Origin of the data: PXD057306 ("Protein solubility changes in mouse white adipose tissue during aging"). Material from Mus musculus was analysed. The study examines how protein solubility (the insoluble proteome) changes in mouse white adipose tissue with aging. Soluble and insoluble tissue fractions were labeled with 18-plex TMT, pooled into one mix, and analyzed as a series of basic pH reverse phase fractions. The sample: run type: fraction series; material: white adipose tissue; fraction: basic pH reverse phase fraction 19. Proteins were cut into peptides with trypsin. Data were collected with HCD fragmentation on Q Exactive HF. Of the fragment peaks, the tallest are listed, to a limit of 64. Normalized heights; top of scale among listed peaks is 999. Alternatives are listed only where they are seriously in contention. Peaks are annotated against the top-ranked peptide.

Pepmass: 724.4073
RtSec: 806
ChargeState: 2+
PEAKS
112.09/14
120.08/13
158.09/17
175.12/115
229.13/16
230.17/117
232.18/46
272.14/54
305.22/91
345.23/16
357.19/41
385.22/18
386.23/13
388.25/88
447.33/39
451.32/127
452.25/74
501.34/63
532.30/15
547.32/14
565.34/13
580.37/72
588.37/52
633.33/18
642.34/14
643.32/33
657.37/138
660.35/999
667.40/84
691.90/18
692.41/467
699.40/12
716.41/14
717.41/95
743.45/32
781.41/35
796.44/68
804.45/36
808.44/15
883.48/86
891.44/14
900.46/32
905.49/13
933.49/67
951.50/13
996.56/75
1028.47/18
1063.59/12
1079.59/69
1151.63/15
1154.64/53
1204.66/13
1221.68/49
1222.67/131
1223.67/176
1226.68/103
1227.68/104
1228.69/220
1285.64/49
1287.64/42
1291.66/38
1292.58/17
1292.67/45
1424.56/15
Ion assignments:
mz,ion
451.32,y1
580.37,y2
667.40,y3
796.44,y4
883.48,y5
996.56,y6
452.25,b1
565.34,b2
781.41,b4
501.34,b2-CH4SO
547.32,b2-H2O
588.37,b3-CH4SO
717.41,b4-CH4SO
804.45,b5-CH4SO
933.49,b6-CH4SO
692.41,parent-CH4SO++
305.22,whole tag
Proposed peptides: {"[TMTpro]-M[Oxidation]LSESEK[TMTpro]": "high, 90%"}
PTMs: a TMTpro tag on the N-terminus, oxidation on M1 and a TMTpro tag on K7 | Calculated monoisotopic mass: 1446.7885 Da | Share of listed intensity explained: 32% | Cleavages seen: 6 of 6 | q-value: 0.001 | Taxon: Mus musculus